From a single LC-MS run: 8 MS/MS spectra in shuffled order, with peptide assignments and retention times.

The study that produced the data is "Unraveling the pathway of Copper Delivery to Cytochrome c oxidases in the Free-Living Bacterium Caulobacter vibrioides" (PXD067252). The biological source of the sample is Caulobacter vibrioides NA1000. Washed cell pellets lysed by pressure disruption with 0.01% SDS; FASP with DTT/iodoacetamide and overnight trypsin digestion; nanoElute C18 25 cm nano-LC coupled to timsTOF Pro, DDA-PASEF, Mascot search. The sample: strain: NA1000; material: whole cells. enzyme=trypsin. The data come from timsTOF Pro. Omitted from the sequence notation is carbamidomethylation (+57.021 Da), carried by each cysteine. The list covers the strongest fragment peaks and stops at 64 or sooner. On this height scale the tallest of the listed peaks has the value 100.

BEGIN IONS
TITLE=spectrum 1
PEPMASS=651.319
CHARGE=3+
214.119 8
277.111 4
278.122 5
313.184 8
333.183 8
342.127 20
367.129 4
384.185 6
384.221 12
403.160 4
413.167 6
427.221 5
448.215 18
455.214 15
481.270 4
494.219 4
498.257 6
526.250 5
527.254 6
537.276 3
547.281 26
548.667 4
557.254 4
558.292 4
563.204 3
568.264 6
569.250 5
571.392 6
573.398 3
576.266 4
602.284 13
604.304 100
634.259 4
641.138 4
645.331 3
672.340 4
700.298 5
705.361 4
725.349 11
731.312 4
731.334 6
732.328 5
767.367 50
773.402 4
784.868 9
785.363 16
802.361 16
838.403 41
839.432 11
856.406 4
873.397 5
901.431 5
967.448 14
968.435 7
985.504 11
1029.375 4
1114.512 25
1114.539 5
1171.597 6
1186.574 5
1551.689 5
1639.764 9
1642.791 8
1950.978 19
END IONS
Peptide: NVVAPEDIFEAYGVDSAR 0.99
Assignments: 214.119 b2, 313.184 b3, 333.183 y3, 342.127 int(PED), 384.185 y7(2+), 384.221 b4, 413.167 int(APED), 448.215 y4, 455.214 int(PEDI), 481.270 b5, 547.281 y5, 602.284 int(PEDIF), 604.304 y6, 725.349 b7, 767.367 y7, 784.868 y14(2+), 785.363 y14(2+) M+1, 838.403 y8, 967.448 y9, 985.504 b9, 1114.512 y10, 1114.539 b10, 1551.689 y14-17, 1639.764 y15
Recorded at 42.4 min

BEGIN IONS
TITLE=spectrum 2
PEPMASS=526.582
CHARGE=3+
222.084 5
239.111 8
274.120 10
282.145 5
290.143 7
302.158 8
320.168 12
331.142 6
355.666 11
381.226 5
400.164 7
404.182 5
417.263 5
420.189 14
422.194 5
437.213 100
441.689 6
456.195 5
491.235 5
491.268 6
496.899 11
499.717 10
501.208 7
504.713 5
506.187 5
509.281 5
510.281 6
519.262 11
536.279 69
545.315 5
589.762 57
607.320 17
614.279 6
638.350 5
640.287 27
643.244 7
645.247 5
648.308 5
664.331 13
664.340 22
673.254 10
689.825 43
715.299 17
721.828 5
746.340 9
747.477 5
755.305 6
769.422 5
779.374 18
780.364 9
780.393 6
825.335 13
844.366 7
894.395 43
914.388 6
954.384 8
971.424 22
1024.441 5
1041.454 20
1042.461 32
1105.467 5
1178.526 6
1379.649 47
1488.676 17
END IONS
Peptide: AQVTHFDDGAVFDR 0.99
Assignments: 239.111 int(TH), 282.145 b3-17, 290.143 y2, 400.164 int(HFD), 420.189 y3-17, 437.213 y3, 501.208 int(THFD), 519.262 b5-18, 536.279 y4, 589.762 y10(2+), 607.320 y5, 640.287 y11(2+), 664.340 y6, 689.825 y12(2+), 779.374 y7, 894.395 y8, 914.388 b8, 954.384 b9-17, 971.424 b9, 1024.441 b10-18, 1041.454 y9, 1042.461 b10, 1178.526 y10, 1488.676 y13-18
Recorded at 30.3 min

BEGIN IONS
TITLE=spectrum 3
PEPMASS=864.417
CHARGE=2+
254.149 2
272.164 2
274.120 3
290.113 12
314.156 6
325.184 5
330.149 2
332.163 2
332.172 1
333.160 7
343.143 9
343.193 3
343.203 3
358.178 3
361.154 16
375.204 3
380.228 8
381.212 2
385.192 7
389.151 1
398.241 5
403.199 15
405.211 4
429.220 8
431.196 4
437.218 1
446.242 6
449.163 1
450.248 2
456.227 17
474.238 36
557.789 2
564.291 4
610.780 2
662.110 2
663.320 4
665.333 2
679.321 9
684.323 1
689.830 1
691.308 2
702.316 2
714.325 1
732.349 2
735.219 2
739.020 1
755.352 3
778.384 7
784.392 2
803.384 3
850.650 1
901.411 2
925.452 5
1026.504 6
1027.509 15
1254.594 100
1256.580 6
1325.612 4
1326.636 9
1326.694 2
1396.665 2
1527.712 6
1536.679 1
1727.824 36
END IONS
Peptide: LSMAAPMTFVDNQFR 0.99
Assignments: 274.120 int(MAA), 314.156 b3-18, 330.149 int(PMT), 332.163 b3, 361.154 int(SMAA), 375.204 a4, 385.192 b4-18, 403.199 b4, 446.242 a5, 450.248 y3, 456.227 b5-18, 474.238 b5, 564.291 y4, 663.320 y11(2+), 679.321 y5, 684.323 b7-18, 689.830 y12-18(2+), 691.308 int(PMTFVD), 755.352 y13-18(2+), 778.384 y6, 803.384 b8, 925.452 y7, 1026.504 y8, 1254.594 y10, 1325.612 y11, 1396.665 y12, 1527.712 y13, 1536.679 b14-17, 1727.824 precursor
Recorded at 42.7 min

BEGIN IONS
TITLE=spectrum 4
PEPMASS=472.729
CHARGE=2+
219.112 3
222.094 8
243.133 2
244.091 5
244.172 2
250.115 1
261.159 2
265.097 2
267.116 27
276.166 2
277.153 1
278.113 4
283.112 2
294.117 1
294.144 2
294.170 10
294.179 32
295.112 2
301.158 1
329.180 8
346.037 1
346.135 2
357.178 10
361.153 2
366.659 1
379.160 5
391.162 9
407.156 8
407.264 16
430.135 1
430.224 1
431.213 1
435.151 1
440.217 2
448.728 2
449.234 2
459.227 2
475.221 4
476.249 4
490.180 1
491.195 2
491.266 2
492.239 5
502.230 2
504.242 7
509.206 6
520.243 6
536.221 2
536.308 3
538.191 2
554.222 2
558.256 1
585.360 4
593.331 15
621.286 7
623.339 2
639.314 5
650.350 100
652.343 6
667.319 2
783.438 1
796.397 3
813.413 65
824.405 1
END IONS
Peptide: MYGGEIFK 0.99
Assignments: 243.133 int(EI), 244.091 int(GGE), 261.159 int(IF), 267.116 a2, 277.153 y2-17, 278.113 int(YGG), 294.179 y2, 295.112 b2, 357.178 int(GGEI), 407.156 int(YGGE), 407.264 y3, 536.308 y4, 538.191 b5, 593.331 y5, 650.350 y6, 796.397 y7-17, 813.413 y7
Recorded at 31.6 min

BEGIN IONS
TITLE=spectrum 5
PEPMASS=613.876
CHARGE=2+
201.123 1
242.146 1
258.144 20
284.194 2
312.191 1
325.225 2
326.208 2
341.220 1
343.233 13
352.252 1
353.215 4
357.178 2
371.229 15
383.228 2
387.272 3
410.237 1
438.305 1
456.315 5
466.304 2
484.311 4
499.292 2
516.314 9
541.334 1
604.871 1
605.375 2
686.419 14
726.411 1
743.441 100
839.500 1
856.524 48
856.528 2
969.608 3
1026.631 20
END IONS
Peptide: SLGLIGAVEIVR 0.99
Assignments: 201.123 b2, 258.144 b3, 341.220 int(GLIG), 343.233 a4, 353.215 b4-18, 357.178 int(GAVE), 371.229 b4, 387.272 y3, 456.315 a5, 466.304 b5-18, 484.311 b5, 499.292 y4-17, 516.314 y4, 541.334 b6, 604.871 precursor-18(2+), 605.375 precursor-18(2+) M+1, 686.419 y6, 726.411 y7-17, 743.441 y7, 839.500 y8-17, 856.524 y8, 969.608 y9, 1026.631 y10
Recorded at 42.7 min

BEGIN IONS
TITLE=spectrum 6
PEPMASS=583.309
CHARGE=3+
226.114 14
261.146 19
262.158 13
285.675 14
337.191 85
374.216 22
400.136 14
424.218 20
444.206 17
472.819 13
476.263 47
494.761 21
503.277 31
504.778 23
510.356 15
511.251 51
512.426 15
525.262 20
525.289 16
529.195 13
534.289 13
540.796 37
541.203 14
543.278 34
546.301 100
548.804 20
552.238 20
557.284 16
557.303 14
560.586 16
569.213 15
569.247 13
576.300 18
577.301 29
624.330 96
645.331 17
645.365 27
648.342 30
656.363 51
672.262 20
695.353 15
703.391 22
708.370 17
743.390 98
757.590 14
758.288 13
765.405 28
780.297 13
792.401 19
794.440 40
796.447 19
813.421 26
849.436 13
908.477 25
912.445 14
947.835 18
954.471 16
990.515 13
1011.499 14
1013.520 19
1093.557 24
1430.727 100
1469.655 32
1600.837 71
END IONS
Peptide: AEDKVLSPNGIISYNK 0.99
Assignments: 424.218 y3, 444.206 b4, 494.761 y9-17(2+), 503.277 y9(2+), 511.251 y4, 525.262 b5-18, 543.278 b5, 577.301 precursor-18(3+), 624.330 y5, 656.363 b6, 743.390 b7, 765.405 y14-18(2+), 792.401 b15-18(2+), 794.440 y7, 908.477 y8, 954.471 b9, 1011.499 b10
Recorded at 32.5 min

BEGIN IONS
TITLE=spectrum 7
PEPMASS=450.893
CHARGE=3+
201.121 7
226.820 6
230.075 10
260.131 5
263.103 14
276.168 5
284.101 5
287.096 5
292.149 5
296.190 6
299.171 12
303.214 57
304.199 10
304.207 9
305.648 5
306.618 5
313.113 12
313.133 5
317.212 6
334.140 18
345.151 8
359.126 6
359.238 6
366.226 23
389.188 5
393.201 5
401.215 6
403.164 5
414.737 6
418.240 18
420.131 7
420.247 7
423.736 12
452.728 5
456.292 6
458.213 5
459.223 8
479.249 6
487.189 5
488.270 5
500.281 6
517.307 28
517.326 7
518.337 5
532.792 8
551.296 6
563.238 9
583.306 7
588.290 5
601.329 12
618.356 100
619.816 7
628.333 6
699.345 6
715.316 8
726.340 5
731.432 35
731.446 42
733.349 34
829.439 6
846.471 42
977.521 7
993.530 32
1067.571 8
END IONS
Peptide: GGGDAFDLTVDKR 0.99
Assignments: 201.121 int(TV), 230.075 int(GGD), 263.103 int(FD), 287.096 b4, 303.214 y2, 334.140 int(DAF), 366.226 y6(2+), 401.215 y3-17, 414.737 y7-18(2+), 418.240 y3, 423.736 y7(2+), 487.189 b6-18, 488.270 y8-18(2+), 500.281 y4-17, 517.307 y4, 532.792 y9(2+), 601.329 y5-17, 618.356 y5, 715.316 b8-18, 731.446 y6, 829.439 y7-17, 846.471 y7, 993.530 y8
Recorded at 28.7 min

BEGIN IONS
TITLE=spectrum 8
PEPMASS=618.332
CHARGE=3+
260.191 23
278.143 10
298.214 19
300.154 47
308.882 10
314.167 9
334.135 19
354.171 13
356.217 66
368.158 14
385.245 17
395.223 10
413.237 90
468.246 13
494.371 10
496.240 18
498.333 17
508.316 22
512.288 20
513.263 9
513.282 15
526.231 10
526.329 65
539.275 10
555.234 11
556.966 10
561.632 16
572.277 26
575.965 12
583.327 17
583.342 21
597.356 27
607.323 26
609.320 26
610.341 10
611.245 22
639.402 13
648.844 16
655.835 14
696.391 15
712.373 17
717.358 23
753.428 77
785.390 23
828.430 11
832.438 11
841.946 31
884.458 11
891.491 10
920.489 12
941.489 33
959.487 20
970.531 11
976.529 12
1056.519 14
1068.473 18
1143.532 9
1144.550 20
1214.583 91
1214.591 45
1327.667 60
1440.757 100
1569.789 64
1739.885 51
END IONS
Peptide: IGLELLASDGMGLAHDLK 0.99
Assignments: 298.214 int(LLA), 300.154 int(GLE), 356.217 int(LEL), 385.245 a4, 395.223 b4-18, 413.237 b4, 508.316 b5-18, 512.288 y4, 526.329 b5, 561.632 y16(3+), 572.277 y11(2+), 583.327 y5, 639.402 b6, 655.835 y13-17(2+), 696.391 y6, 712.373 y14-17(2+), 753.428 y7, 785.390 y15(2+), 841.946 y16(2+), 884.458 y8, 941.489 y9, 1056.519 y10, 1143.532 y11, 1214.583 y12, 1327.667 y13, 1440.757 y14, 1569.789 y15, 1739.885 y17
Recorded at 44.3 min